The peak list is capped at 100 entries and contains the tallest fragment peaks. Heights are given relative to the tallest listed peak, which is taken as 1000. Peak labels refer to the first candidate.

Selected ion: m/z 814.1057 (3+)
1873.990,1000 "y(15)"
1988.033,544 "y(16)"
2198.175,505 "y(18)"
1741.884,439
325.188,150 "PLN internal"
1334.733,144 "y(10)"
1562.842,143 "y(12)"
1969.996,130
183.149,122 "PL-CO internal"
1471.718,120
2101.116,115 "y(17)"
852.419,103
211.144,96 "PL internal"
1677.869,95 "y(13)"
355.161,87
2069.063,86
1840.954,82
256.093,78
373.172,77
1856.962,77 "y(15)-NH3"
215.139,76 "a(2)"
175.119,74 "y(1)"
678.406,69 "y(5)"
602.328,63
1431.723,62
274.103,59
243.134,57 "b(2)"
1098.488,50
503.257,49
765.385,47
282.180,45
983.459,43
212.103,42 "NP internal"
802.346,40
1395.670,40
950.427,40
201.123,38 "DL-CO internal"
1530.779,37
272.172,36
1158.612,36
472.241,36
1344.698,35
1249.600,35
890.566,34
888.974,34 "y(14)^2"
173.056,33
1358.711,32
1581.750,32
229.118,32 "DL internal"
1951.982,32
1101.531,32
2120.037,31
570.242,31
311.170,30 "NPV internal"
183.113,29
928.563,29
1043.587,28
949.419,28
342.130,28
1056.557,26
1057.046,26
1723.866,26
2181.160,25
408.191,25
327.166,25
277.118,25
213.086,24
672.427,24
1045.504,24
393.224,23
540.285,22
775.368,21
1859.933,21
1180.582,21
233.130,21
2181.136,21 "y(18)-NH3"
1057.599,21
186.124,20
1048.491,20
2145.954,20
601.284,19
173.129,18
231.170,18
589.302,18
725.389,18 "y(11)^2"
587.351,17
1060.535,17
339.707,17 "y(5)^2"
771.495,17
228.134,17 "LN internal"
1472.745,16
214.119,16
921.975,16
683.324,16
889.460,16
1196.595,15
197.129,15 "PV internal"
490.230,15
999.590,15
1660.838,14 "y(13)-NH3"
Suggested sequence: LEPLNPVDLDNWIKDYALRR
Est. probability: 99%
Mods: none
Elemental formula: C111H174N30O32
Precursor error: +1.7 ppm
Intensity explained: 54%
Cleavages seen: 11 of 19
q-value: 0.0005
Protein: Alpha-N-acetylglucosaminidase (NEMVEDRAFT_v1g89359, A7RQ06)
Protein's organism: Nematostella vectensis
Order taken from the database: L1-E2, N11-D15, Y16-R19

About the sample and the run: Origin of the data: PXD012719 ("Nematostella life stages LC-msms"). The sample analysed here came from Nematostella vectensis. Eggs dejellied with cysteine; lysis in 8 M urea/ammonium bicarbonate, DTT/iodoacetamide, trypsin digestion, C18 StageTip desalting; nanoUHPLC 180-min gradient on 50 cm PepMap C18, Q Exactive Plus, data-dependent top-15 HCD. The protein sample was treated with trypsin for digestion. Multiply charged fragments may be listed at their singly charged m/z, since the data were charge-deconvoluted.